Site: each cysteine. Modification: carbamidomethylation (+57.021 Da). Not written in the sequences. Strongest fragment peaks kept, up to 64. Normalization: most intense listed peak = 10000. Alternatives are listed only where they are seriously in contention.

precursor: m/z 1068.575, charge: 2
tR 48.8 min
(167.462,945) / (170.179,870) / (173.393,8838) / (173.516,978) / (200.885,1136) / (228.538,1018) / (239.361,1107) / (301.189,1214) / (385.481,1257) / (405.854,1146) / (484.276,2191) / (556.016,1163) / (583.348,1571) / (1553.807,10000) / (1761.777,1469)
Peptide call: LLEQVPGMTTAFFSILSPGK (toss-up)
Annotated peaks: 301.189 is y3; 1553.807 is y15; 484.276 is b4; 583.348 is b5

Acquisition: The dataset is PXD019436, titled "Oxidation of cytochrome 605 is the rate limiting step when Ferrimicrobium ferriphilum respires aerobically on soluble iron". organism=Ferrimicrobium acidiphilum DSM 19497. Sample conditions: run type: fraction series; strain: DSM 19497; material: cells; fraction: basic reverse phase fraction 10. Proteolysis: trypsin. For these measurements the instrument was Orbitrap Fusion and fragmentation was done by HCD.